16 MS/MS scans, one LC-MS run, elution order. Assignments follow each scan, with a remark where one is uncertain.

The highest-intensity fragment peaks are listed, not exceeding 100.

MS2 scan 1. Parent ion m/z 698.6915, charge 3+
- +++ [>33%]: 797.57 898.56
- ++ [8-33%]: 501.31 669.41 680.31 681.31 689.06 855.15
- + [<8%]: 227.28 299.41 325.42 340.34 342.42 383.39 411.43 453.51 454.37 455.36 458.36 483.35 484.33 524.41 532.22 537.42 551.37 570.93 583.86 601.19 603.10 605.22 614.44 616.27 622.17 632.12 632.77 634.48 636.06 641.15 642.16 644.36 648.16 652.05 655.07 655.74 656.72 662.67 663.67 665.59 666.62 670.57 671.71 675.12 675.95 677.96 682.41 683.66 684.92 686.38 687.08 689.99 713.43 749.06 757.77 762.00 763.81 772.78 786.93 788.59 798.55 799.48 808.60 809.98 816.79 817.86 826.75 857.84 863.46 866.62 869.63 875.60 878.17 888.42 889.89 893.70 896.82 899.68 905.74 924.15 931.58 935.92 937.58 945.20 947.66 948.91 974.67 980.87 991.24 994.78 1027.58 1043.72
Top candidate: not identified
Observed mass: 2093.053 Da

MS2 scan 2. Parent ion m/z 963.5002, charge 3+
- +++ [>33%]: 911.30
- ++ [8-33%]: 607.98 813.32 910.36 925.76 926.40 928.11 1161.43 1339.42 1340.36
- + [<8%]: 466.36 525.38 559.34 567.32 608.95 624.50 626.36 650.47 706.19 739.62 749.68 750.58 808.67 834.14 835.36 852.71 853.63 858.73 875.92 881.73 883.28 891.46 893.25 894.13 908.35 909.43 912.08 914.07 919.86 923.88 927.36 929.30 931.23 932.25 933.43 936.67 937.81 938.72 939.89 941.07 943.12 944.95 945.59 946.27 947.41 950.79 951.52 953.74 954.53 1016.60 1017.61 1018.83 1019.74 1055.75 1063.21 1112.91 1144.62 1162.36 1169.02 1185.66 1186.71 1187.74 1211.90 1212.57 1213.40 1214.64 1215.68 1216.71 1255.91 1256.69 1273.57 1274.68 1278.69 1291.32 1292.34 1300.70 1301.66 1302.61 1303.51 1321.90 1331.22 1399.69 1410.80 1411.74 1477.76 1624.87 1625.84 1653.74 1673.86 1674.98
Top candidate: LPPASTPTSPSSPGLSPVPPPDKVDGFSR at M+1
Confidence: very strong, 99%
Theoretical neutral mass: 2886.4763 Da
Intensity explained: 25%
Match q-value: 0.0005
Protein match: Serine/threonine-protein phosphatase 2A 56 kDa regulatory subunit beta isoform (Ppp2r5b, Q6PD28)
Observed mass: 2887.479 Da (M+1 peak)
Marked peaks:
y10^2 559.34
y11 1214.64
y11^2 607.98
y13 1410.80
y18^2 926.40
y20^2 1018.83
y23^2 1161.43
y27^2 1339.42
y27^3 893.25
b6 567.32
b16^2 739.62
y28^3 or b20-H2O^2 925.76
y11 isotope 1215.68
y13 isotope 1411.74

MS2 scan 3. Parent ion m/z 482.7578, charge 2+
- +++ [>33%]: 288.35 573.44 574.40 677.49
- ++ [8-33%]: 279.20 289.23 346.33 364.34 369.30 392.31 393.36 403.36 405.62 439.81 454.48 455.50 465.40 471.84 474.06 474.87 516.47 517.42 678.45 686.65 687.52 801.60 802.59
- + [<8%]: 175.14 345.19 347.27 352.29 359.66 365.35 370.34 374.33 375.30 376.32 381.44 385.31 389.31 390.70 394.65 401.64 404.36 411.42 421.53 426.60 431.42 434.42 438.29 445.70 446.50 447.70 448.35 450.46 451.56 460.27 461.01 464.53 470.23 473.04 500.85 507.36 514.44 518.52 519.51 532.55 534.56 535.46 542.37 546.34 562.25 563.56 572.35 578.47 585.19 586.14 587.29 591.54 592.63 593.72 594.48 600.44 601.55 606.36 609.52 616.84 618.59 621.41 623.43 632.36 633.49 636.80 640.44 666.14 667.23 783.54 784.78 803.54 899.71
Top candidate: YN[Deamidated]LGLDLR
Confidence: very strong, 99%
Theoretical neutral mass: 963.5025 Da
Intensity explained: 45%
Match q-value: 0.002
Protein match: Glutamate dehydrogenase 1, mitochondrial (Glud1, P26443)
Observed mass: 963.501 Da
Marked peaks:
y2 288.35
y3 403.36
y4 516.47
y5 573.44
y6 686.65
y7 801.60
b2 279.20
b3 392.31
b6 677.49
y3-H2O 385.31
y7-H2O 783.54
b3-H2O 374.33
b3-NH3 375.30
a3 364.34
prec-H2O^2 474.06
y3 isotope 404.36
y5 isotope 574.40

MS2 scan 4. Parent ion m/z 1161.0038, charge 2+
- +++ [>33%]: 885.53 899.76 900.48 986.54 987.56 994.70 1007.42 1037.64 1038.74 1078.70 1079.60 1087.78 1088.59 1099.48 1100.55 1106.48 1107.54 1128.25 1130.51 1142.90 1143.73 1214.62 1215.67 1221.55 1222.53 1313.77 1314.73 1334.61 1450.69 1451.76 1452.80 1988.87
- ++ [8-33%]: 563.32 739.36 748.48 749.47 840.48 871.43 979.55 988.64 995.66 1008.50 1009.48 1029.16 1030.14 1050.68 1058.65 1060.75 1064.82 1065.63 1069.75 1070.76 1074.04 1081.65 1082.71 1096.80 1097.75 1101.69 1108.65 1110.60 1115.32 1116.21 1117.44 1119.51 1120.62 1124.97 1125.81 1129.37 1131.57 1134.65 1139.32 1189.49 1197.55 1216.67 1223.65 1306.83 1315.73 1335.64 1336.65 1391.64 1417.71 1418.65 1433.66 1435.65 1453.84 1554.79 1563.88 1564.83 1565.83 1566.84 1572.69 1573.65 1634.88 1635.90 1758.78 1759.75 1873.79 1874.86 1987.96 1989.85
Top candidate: SC[Carbamidomethyl]C[Carbamidomethyl]DYALHVDITHWN[Deamidated]DSVK
Confidence: strong, 90%
Theoretical neutral mass: 2319.9889 Da
Intensity explained: 42%
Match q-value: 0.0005
Protein match: Dihydropyrimidinase-related protein 3 (Dpysl3, Q62188)
Observed mass: 2319.993 Da
Marked peaks:
y5 563.32
y6 749.47
y8 987.56
y9 1100.55
y10 1215.67
y11 1314.73
y12 1451.76
y13 1564.83
y14 1635.90
y17^2 1037.64
b8 1007.42
b9 1106.48
b10 1221.55
b11 1334.61
b12 1435.65
b13 1572.69
b14 1758.78
b15 1873.79
b16 1988.87
b6-H2O 739.36
b12-H2O 1417.71
b13-H2O 1554.79
y8 isotope 988.64
b8 isotope 1008.50
y9 isotope 1101.69
b9 isotope 1107.54
y10 isotope 1216.67
b10 isotope 1222.53
y11 isotope 1315.73
b11 isotope 1335.64
b12-H2O isotope 1418.65
y12 isotope 1452.80
y13 isotope 1565.83
b13 isotope 1573.65
b14 isotope 1759.75
b15 isotope 1874.86
b16 isotope 1989.85

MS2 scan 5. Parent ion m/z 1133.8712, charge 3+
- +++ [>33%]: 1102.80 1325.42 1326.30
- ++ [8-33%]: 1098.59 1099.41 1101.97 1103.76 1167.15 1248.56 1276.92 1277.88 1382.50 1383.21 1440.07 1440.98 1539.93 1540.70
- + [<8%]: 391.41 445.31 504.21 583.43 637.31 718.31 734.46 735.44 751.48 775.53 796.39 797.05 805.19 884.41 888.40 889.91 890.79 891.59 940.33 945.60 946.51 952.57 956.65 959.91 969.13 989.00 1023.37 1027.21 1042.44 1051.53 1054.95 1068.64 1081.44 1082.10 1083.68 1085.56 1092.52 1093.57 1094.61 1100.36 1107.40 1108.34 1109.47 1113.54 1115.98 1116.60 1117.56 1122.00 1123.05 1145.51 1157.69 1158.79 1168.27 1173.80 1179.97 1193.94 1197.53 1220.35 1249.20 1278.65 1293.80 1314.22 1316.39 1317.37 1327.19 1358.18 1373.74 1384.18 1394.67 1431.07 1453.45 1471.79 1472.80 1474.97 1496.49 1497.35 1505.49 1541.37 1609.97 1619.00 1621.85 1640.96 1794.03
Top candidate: C[Propionamide]FSIDNPGYEPEVVAVHPGGDTVAVGGTDGNVR
Confidence: moderate, 70%
Also possible: something unlisted, very weak, 30%
Observed mass: 3398.592 Da
Marked peaks:
y4 445.31
y7 718.31
y8 775.53
y10 945.60
y16 1471.79
y17^2 805.19
y23^2 1101.97
y25^2 1248.56
y26^2 1276.92
y27^2 1325.42
y28^2 1382.50
y29^2 1440.07
y30^2 1496.49
y31^2 1539.93
b5 637.31
b6 751.48
b9 1068.64
b10 1197.53
b14 1621.85
b9-NH3 1051.53
y10 isotope 946.51
y16 isotope 1472.80

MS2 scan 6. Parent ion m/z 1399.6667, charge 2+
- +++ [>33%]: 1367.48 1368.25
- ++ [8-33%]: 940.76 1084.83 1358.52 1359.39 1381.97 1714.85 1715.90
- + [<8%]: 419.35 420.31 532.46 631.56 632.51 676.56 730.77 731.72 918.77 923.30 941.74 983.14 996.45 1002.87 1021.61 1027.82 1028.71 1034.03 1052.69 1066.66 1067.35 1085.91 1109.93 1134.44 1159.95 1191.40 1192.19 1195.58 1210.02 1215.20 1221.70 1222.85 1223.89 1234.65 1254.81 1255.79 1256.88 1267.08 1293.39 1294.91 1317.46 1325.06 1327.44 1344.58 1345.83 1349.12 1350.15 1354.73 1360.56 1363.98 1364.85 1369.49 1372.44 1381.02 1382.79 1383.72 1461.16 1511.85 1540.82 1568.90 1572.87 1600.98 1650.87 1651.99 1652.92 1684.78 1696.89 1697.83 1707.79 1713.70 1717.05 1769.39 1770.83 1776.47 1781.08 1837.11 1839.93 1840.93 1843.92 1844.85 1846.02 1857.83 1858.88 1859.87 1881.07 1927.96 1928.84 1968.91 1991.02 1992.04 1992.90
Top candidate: STVEYNIFEGM[Oxidation]EC[Carbamidomethyl]HGSPLVVISQGK at M+1
Confidence: very strong, 98%
Theoretical neutral mass: 2796.3099 Da
Intensity explained: 31%
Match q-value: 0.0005
Protein match: Dihydropyrimidinase-related protein 1 (Crmp1, P97427)
Observed mass: 2797.319 Da (M+1 peak)
Marked peaks:
y4 419.35
y5 532.46
y6 631.56
y7 730.77
y9 940.76
y10 1027.82
y11 1084.83
y12 1221.70
y13 1381.97
y16 1714.85
y18 1991.02
y19^2 1052.69
y20^2 1109.93
y21^2 1191.40
y22^2 1255.79
b14 1713.70
b15 1770.83
b16 1857.83
y13-H2O 1363.98
y13-NH3 1364.85
b6-H2O 676.56
b16-NH3 1840.93
y6 isotope 632.51
y9 isotope 941.74
y11 isotope 1085.91
y13 isotope 1382.79
y16 isotope 1715.90
b16 isotope 1858.88
y18 isotope 1992.04

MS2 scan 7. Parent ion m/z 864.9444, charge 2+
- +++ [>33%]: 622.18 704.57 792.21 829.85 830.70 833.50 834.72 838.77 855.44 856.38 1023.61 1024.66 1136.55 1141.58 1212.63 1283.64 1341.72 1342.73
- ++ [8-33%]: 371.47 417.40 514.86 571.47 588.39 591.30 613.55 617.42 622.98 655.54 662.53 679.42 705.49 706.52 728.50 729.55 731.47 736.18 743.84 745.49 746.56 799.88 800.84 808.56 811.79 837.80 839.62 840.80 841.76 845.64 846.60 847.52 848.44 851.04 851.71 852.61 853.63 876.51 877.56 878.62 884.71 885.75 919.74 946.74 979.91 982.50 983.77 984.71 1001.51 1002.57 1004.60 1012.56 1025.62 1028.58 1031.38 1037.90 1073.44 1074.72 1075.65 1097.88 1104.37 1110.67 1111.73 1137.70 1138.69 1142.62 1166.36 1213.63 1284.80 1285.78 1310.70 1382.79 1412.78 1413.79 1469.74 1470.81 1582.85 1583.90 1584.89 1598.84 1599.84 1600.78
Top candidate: KWEFIFMQAEAQAK at M+2
Confidence: very strong, 99%
Theoretical neutral mass: 1725.8549 Da
Intensity explained: 29%
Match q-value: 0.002
Protein match: Regulator of G-protein signaling 7 (Rgs7, O54829)
Observed mass: 1727.874 Da (M+2 peak)
Marked peaks:
y4 417.40
y6 617.42
y7 745.49
y8 876.51
y9 1023.61
y10 1136.55
y11 1283.64
y12 1412.78
y13 1598.84
y13^2 799.88
b4 591.30
b5 704.57
b7 982.50
b8 1110.67
b10 1310.70
b6-H2O 833.50
b5 isotope 705.49
y7 isotope 746.56
y8 isotope 877.56
y9 isotope 1024.66
y10 isotope 1137.70
y11 isotope 1284.80
y12 isotope 1413.79
y13 isotope 1599.84

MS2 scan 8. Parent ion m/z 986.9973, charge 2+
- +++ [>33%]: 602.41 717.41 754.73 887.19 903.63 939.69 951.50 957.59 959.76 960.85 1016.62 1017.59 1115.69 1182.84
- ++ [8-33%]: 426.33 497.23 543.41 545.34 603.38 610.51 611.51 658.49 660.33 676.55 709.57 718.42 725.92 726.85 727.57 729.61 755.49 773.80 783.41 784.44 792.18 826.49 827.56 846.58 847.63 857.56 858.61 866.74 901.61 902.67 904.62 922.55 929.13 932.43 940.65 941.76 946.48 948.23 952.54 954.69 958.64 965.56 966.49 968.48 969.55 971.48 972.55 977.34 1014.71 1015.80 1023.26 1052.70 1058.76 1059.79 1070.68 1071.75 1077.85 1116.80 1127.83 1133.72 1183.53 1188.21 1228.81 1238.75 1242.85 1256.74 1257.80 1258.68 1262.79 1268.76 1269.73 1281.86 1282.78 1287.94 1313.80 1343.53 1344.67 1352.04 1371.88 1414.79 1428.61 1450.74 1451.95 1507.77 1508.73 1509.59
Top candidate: ISVGSDADLVIWDPD[Carbamidomethyl]SVK
Confidence: weak, 45%
Also possible: ISVGSDADLVIWD[Carbamidomethyl]PDSVK, very weak, 25%; something unlisted, very weak, 30%
The doubt is over which residue is modified.
Observed mass: 1971.980 Da
Marked peaks for the leading candidate:
y5 602.41
y6 717.41
y7 903.63
y8 1016.62
y9 1115.69
y10 1228.81
y12 1414.79
y16^2 887.19
b9 858.61
b10 957.59
b11 1070.68
b12 1256.74
b5-H2O 426.33
b11-H2O 1052.70
b12-H2O 1238.75
y5 isotope 603.38
y6 isotope 718.42
y7 isotope 904.62
b10 isotope 958.64
y8 isotope 1017.59
b11 isotope 1071.75
y9 isotope 1116.80

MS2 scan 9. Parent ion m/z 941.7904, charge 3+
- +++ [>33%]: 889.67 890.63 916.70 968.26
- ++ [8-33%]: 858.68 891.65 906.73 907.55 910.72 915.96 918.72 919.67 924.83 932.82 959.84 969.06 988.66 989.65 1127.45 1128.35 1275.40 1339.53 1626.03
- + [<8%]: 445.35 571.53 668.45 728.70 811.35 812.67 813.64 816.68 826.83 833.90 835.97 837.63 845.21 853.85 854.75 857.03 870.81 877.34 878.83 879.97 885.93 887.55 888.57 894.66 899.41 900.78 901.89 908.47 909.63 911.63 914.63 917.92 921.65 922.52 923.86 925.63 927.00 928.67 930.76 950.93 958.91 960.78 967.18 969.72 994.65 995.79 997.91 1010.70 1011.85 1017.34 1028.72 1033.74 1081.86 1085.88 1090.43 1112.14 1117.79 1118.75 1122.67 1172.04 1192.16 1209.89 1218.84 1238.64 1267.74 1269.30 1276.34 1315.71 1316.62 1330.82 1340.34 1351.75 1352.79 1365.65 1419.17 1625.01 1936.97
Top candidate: KNTLNPYYN[Deamidated]ESFSFEVPFEQIQK
Confidence: strong, 85%
Also possible: something unlisted, very weak, 15%
Theoretical neutral mass: 2822.3439 Da
Intensity explained: 37%
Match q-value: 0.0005
Protein match: Synaptotagmin-1 (Syt1, P46096)
Observed mass: 2822.349 Da
Marked peaks:
y7 889.67
y8 988.66
y11 1351.75
y18^2 1127.45
b6 668.45
b8 994.65
b10 1238.64
b14^2 853.85
b15^2 918.72
b16^2 968.26
b21^2 1275.40
y15-H2O^2 or y15-NH3^2 906.73
y7 isotope 890.63
b8 isotope 995.79
y11 isotope 1352.79

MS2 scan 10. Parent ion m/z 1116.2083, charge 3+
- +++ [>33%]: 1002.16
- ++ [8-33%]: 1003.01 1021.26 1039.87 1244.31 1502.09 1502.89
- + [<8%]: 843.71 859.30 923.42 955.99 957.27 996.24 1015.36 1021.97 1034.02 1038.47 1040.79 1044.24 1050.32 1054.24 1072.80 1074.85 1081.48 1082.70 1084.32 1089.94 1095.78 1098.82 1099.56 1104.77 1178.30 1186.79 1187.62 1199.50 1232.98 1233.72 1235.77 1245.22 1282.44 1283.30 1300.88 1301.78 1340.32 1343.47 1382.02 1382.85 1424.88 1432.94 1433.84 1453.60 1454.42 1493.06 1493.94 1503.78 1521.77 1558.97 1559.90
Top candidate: MVIPGGIDVN[Deamidated]TYLQKPSQGMTSADDFFQGTK
Confidence: very weak, 25%
Also possible: MVIPGGIDVNTYLQ[Deamidated]KPSQGMTSADDFFQGTK, very weak, 25%; MVIPGGIDVNTYLQKPSQGMTSADDFFQ[Deamidated]GTK, very weak, 20%; MVIPGGIDVNTYLQKPSQ[Deamidated]GMTSADDFFQGTK, very weak, 15%; something unlisted, very weak, 15%
The doubt is over which residue is modified.
Protein match: Dihydropyrimidinase-related protein 1 (Crmp1, P97427)
Observed mass: 3345.603 Da
Marked peaks for the leading candidate:
y24^2 1340.32
y28^2 1502.09
y28^3 1002.16
y29^3 1039.87
b11-NH3 1081.48
b24-H2O^2 1244.31

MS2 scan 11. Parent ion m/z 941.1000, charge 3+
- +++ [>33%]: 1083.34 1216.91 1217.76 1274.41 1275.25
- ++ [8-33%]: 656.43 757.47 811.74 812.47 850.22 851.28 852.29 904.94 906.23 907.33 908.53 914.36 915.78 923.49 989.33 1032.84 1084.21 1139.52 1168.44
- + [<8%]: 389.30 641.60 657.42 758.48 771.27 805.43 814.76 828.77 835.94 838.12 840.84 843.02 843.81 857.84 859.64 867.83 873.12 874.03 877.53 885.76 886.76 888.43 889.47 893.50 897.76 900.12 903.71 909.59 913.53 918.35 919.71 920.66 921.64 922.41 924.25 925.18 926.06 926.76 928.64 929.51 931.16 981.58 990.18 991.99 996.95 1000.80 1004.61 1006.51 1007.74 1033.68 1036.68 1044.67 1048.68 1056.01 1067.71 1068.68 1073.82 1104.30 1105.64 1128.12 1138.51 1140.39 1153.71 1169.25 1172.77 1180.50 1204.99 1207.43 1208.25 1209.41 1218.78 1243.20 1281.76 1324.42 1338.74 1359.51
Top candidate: IC[Carbamidomethyl]DPGLTSFEPEALGN[Deamidated]LVEGM[Oxidation]DFHR
Confidence: moderate, 75%
Also possible: something unlisted, very weak, 25%
Observed mass: 2820.278 Da
Marked peaks:
y8 1006.51
y16^2 915.78
y18^2 1032.84
y19^2 1083.34
y21^2 1168.44
y22^2 1216.91
y23^2 1274.41
y23^3 850.22
b3 389.30
b6 656.43
b7 757.47
b17^2 908.53
y17^2 or y8-NH3 989.33
b6 isotope 657.42
b7 isotope 758.48

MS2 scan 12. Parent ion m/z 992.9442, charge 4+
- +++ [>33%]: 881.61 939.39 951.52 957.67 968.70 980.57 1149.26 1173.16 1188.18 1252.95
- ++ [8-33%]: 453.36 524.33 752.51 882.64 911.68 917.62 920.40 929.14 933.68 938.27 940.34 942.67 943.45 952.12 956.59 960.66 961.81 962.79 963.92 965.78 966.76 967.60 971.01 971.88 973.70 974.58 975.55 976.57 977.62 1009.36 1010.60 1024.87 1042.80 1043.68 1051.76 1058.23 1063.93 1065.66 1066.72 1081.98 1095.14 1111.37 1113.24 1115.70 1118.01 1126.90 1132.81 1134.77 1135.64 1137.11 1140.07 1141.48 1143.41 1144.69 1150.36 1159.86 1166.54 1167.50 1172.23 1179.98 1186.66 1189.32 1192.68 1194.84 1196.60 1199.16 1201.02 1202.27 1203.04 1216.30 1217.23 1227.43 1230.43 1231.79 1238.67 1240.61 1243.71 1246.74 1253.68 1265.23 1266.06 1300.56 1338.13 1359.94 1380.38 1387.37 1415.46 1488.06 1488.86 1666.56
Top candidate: MAAISESNINLC[Carbamidomethyl]GSHC[Carbamidomethyl]GVSIGEDGPSQ[Deamidated]MALEDLAMFR
Confidence: weak, 40%
Also possible: MAAISESNINLC[Carbamidomethyl]GSHC[Carbamidomethyl]GVSIGEDGPSQMALEDLAMFR at M+1, very weak, 25%; MAAISESNIN[Deamidated]LC[Carbamidomethyl]GSHC[Carbamidomethyl]GVSIGEDGPSQMALEDLAMFR, very weak, 10%; something unlisted, very weak, 25%
Observed mass: 3967.748 Da
Marked peaks for the leading candidate:
y3 453.36
y4 524.33
y6 752.51
y7 881.61
y9 1065.66
y10 1196.60
y22^2 1192.68
y27^3 980.57
b9 917.62
b18^2 951.52
b20^2 1051.76
b23^2 1202.27
b27^2 1387.37
y8-H2O 976.57
b20-H2O^2 1042.80
b18-H2O^2 or y26^3 942.67
b11 or b22^2 1144.69
y7 isotope 882.64

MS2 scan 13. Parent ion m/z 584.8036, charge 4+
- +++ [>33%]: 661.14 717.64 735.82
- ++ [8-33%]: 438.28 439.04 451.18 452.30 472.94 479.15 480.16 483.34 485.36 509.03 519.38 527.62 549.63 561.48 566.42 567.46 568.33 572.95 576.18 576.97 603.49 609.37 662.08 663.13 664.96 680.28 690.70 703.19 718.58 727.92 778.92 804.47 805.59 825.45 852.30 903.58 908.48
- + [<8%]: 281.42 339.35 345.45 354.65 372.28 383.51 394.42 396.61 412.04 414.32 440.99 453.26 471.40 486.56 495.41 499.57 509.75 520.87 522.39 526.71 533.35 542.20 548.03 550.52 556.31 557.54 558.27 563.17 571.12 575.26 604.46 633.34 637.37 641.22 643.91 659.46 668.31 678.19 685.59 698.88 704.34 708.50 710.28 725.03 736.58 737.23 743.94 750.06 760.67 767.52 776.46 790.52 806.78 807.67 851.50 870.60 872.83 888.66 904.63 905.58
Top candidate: KFDLGQDVIDFTGH[Carbamidomethyl]ALALYR
Confidence: moderate, 65%
Also possible: something unlisted, very weak, 35%
Observed mass: 2335.185 Da
Marked peaks:
y4 522.39
y10^2 603.49
y11^2 661.14
y12^2 717.64
b5 561.48
b7 804.47
b8 903.58
b8^2 452.30
b9^2 509.03
b10^2 566.42
b12^2 690.70
y3 or y7^2 451.18
b8 isotope 904.63

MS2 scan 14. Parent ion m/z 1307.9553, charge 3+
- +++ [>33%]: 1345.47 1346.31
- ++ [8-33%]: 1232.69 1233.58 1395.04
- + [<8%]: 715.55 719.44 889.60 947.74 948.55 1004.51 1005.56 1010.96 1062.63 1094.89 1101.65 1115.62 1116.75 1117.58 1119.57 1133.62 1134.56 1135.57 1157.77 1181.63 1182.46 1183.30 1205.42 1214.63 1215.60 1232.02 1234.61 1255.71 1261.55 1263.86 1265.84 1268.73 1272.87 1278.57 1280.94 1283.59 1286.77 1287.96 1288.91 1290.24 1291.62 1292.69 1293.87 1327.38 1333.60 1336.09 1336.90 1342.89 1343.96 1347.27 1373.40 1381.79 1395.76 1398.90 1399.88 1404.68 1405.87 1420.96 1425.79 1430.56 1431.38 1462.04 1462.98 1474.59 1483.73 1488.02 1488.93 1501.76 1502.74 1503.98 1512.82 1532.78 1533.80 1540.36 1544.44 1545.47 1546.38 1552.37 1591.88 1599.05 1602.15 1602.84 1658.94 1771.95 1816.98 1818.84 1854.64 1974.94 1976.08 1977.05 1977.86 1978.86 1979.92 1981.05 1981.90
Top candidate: VEDDFLDLDAVPETPVFDC[Carbamidomethyl]VMDIKPETDPASLTVK at M+1
Confidence: strong, 90%
Theoretical neutral mass: 3919.8635 Da
Intensity explained: 46%
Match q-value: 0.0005
Protein match: Tyrosine-protein phosphatase non-receptor type 5 (Ptpn5, P54830)
Observed mass: 3920.844 Da (M+1 peak)
Marked peaks:
y7 715.55
y11 1157.77
y13 1398.90
y21^2 1181.63
y24^2 1345.47
y25^2 1395.04
y26^2 1430.56
y27^2 1488.02
y28^2 1544.44
y29^2 1602.15
b10 1133.62
b11 1232.69
b11-H2O 1214.63
b10 isotope 1134.56
b11-H2O isotope 1215.60
b11 isotope 1233.58

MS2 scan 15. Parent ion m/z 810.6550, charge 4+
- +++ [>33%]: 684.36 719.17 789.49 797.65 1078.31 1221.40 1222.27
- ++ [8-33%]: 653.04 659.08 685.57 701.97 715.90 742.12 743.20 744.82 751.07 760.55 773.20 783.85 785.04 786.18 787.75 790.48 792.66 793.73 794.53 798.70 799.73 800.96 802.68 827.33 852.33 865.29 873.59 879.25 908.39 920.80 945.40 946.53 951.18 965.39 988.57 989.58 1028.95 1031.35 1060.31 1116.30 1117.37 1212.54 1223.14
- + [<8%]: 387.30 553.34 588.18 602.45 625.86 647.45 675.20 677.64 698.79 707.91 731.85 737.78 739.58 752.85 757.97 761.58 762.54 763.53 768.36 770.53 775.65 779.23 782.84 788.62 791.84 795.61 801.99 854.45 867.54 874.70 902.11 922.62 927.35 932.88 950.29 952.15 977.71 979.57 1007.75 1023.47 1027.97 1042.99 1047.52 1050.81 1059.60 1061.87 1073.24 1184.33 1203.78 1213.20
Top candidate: RDDPSIIPILYDHEHATFEDILEEIEK at M+2
Confidence: very strong, 99%
Theoretical neutral mass: 3236.5877 Da
Intensity explained: 38%
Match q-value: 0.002
Protein match: NMDA receptor synaptonuclear signaling and neuronal migration factor (Nsmf, Q99NF2)
Observed mass: 3238.591 Da (M+2 peak)
Marked peaks:
y5 647.45
y6 760.55
y7 873.59
y8 988.57
y12^2 719.17
y13^2 787.75
y15^2 920.80
y17^2 1059.60
y18^2 1116.30
y20^2 1221.40
b3 387.30
b6 684.36
b7 797.65
b9 1007.75
b17^3 659.08
b19^3 751.07
b20^3 789.49
b5-H2O 553.34
y14^2 or y21^3 852.33
b9-H2O or y25^3 989.58
y6 isotope 761.58
y7 isotope 874.70

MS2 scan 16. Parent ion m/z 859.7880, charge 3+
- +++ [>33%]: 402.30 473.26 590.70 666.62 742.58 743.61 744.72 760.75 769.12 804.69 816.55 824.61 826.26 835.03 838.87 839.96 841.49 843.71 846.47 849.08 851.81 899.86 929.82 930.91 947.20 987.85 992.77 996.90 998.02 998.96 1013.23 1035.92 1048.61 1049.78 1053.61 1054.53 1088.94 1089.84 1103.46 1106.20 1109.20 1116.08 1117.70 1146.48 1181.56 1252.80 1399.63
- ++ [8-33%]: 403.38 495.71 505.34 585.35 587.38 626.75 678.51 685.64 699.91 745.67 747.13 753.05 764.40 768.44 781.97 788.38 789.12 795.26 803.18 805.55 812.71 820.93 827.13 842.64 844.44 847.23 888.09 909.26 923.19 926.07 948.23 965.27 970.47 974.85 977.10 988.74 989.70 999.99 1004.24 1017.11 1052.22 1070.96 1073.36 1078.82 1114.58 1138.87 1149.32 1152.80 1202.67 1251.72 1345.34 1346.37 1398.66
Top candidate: TFTPGQGNN[Deamidated]AYVFPGVALGVIAGGIR
Confidence: weak, 45%
Also possible: TFTPGQGN[Deamidated]NAYVFPGVALGVIAGGIR, very weak, 15%; TFTPGQ[Deamidated]GNNAYVFPGVALGVIAGGIR, very weak, 5%; something unlisted, very weak, 35%
The doubt is over which residue is modified.
Observed mass: 2576.342 Da
Marked peaks for the leading candidate:
y4 402.30
y5 473.26
y7 685.64
y8 742.58
y13^2 590.70
y16^2 795.26
y18^2 888.09
y23^2 1114.58
b12 1251.72
b13 1398.66
b13^2 699.91
b16^2 826.26
b19^2 947.20
b20^2 996.90
b22^2 1088.94
y4 isotope 403.38

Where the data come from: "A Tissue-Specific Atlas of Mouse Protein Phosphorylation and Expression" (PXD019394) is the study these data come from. Sample organism: Mus musculus. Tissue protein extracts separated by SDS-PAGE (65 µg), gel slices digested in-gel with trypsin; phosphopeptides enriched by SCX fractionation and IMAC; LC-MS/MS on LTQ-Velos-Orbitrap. Recorded for this sample: run type: fraction series; material: brain; extract: whole proteome, in-gel tryptic digest; fraction: 7. Proteolytic enzyme: trypsin. Ion dissociation was performed by CID. Fragments were measured at unit resolution, so match them within 0.5 m/z.